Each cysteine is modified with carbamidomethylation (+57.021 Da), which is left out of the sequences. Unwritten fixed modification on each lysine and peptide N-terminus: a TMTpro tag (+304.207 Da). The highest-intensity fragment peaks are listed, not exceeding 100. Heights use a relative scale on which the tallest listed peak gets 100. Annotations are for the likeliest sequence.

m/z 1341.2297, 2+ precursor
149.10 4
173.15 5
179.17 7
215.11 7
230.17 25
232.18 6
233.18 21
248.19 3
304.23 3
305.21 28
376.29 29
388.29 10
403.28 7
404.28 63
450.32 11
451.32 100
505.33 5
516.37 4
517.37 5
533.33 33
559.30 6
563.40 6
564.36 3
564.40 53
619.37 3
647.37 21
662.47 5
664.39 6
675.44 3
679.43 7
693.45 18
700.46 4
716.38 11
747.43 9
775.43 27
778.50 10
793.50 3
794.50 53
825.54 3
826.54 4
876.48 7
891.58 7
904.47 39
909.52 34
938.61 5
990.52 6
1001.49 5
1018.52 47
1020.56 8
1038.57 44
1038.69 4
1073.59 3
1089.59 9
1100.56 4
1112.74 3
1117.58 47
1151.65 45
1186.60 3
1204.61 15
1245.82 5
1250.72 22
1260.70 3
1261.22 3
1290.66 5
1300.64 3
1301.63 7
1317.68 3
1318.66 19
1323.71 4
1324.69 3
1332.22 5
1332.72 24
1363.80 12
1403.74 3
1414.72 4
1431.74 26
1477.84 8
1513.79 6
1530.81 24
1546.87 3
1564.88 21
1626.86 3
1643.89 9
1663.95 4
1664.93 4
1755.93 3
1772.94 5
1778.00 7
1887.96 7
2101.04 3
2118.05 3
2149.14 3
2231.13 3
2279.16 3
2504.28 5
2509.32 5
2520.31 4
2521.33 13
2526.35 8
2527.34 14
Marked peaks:
305.21  intact tag
376.29  a1
404.28  b1
451.32  y1
505.33  a2
533.33  b2
564.40  y2
619.37  a3
647.37  b3
675.44  y3-H2O
693.45  y3
747.43  a4
775.43  b4
794.50  y4
876.48  a5
904.47  b5
909.52  y5
990.52  a6
1001.49  b6-NH3
1018.52  b6
1020.56  y6-H2O
1038.57  y6
1089.59  a7
1100.56  b7-NH3
1117.58  b7
1151.65  y7
1186.60  b8-H2O
1204.61  b8
1250.72  y8
1290.66  a9
1300.64  b9-H2O
1301.63  b9-NH3
1318.66  b9
1332.22  p-H2O^2
1332.72  p-NH3^2
1363.80  y9
1403.74  a10
1414.72  b10-NH3
1431.74  b10
1477.84  y10
1513.79  b11-NH3
1530.81  b11
1546.87  y11-H2O
1564.88  y11
1626.86  b12-NH3
1643.89  b12
1663.95  y12
1755.93  b13-NH3
1772.94  b13
1778.00  y13
1887.96  b14
2101.04  b16-NH3
2118.05  b16
2149.14  y16
2231.13  b17
Suggested sequence: VENQENVSNLVIEDTELK
ID confidence: confident
Modified residues: only the fixed ones; Molecular formula: C103[13C]14H195N25[15N]4O41; Precursor mass error: +1.2 ppm; Share of listed intensity explained: 78%; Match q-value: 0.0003; Protein match: Adenylyl cyclase-associated protein 1 (CAP1, Q01518); Protein positions: 331-348; Residues the ladder does not order: none

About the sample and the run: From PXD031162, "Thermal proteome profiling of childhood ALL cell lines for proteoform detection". The sample under study is from Homo sapiens. Experimental condition: material: cells; health: childhood B cell precursor acute lymphoblastic leukemia; extract: soluble protein after heat treatment; fraction: 57. The proteins underwent trypsin digestion. The peptide ions were fragmented by HCD; the mass spectrometer was Q Exactive HF.